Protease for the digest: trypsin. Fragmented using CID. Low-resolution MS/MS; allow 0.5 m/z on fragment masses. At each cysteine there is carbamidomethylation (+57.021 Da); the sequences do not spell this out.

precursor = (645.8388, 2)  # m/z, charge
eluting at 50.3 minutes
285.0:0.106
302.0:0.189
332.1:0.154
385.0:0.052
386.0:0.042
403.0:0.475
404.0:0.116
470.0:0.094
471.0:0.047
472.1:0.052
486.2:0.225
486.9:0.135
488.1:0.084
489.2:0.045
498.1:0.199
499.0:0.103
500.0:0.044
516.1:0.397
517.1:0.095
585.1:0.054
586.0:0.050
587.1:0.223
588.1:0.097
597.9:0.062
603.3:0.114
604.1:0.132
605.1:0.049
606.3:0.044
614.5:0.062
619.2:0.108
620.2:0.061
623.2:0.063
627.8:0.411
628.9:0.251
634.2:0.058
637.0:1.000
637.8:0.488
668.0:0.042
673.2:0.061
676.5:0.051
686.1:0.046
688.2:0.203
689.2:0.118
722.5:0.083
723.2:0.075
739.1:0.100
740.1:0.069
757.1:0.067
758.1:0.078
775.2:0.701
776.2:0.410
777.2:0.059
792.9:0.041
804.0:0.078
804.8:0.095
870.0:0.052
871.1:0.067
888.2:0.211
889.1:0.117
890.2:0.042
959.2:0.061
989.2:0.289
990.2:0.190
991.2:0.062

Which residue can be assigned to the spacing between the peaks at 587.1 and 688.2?
A gap of 101.1 fits threonine (T), residue mass 101.0.

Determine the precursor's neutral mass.
A neutral mass of 1289.663 Da follows from (m/z − 1.00728) × 2.

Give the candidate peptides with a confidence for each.
WDTISTAIANAK
Estimated confidence: very high

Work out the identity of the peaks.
{"y3": 332.1, "y6": 587.1, "y7": 688.2, "y10": 989.2, "b2": 302.0, "b5": 603.3, "b9": 959.2, "b5-H2O": 585.1, "b6-H2O": 686.1, "y4 or b3": 403.0, "b4-H2O or y5-H2O": 498.1, "y5 or b4": 516.1, "y8 or b7": 775.2, "b8 or y9": 888.2, "p-H2O 2+": 637.0, "y6 isotope": 588.1, "y7 isotope": 689.2, "y10 isotope": 990.2}